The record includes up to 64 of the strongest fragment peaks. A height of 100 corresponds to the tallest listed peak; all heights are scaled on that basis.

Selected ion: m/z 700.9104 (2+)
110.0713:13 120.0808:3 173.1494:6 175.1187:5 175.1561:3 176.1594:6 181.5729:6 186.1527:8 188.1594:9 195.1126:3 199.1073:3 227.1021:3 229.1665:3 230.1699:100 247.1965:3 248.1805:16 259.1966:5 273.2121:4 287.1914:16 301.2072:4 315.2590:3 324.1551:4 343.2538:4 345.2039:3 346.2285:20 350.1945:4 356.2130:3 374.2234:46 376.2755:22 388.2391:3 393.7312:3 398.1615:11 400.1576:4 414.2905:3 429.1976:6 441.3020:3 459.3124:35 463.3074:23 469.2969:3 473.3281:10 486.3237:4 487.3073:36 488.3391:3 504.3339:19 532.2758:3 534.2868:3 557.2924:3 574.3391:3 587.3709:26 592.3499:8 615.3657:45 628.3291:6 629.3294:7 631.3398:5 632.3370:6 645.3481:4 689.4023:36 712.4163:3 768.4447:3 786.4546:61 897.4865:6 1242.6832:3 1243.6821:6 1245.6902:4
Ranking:
  [TMT6plex]-GSLQPPESK[TMT6plex] (prob. 0.99)
Monoisotopic mass: 1399.8077 Da; Precursor mass error: -1.0 ppm; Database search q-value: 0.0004; Source protein: Amyloid beta precursor like protein 1 (Aplp1, Q03157); Residues: 512-520; Species: Mus musculus; Precursor neutral mass: 1399.806 Da
Annotated peaks: y1 (376.28), y2 (463.31), y3 (592.35), y4 (689.40), y4^2+ (345.20), y5 (786.45), y5^2+ (393.73), b1 (287.19), b2 (374.22), b3 (487.31), b4 (615.37), b5 (712.42), y3-18 (574.34), y5-18 (768.44), y6-17 (897.49), b2-18 (356.21), b3-18 (469.30), a1 (259.20), a2 (346.23), a3 (459.31), a4 (587.37), internal PP (195.11), internal PE-28 (199.11), internal PE (227.10), internal PPE (324.16), whole tag (230.17)

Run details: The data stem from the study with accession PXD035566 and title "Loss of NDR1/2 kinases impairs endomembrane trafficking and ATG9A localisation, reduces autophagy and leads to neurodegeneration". Biological source: Mus musculus. The sample: strain: C57BL/6J background; material: hippocampus; time: postnatal day 20; extract: total proteome (phospho-enrichment flow-through), high-pH reversed-phase fraction; tmt mix: 5 control and 5 Ndr1/2 double knockout hippocampi; fraction: high-pH fraction 4. Protein cleavage by trypsin. The mass spectrometer used was Orbitrap Eclipse, with HCD as the fragmentation method.